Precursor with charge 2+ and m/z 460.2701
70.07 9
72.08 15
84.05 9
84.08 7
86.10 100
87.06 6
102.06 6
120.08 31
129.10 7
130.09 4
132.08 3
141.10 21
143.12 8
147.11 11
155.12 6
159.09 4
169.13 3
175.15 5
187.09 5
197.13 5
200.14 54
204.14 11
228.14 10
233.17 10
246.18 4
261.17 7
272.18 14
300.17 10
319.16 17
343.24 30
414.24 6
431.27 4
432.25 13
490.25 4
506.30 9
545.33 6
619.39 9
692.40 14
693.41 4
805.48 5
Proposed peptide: (+57.02)-GLFIIDGK [85%]
Mods: carbamidomethylation on the N-terminus
Formula: C43H70N10O12
Monoisotopic mass: 918.5175 Da
Mass error: +8.9 ppm
Share of listed intensity explained: 60%
Bond coverage: 7 of 7
Source protein: Peroxiredoxin-2 (PRDX2, P32119)
Protein positions: 128-135
Protein's organism: Homo sapiens
Order taken from the database: none
Peak identities:
immonium K-NH3: 84.08
immonium L/I: 86.10
a1+: 87.06
immonium F: 120.08
y1-H2O+: 129.10
y1-NH3+: 130.09
y1+: 147.11
a2+: 200.14
y2+: 204.14
b2+: 228.14
y3+: 319.16
y4-H2O+: 414.24
y4+: 432.25
y5+: 545.33
y6+: 692.40
y7+: 805.48

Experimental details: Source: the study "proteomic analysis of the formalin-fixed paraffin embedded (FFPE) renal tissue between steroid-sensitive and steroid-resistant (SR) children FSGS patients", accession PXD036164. Sample from Homo sapiens. Conditions of this sample: material: kidney biopsy, formalin-fixed paraffin-embedded; clinical group: focal segmental glomerulosclerosis (children). Protein cleavage by trypsin. The mass spectrometer used was Q Exactive HF, with HCD as the fragmentation method.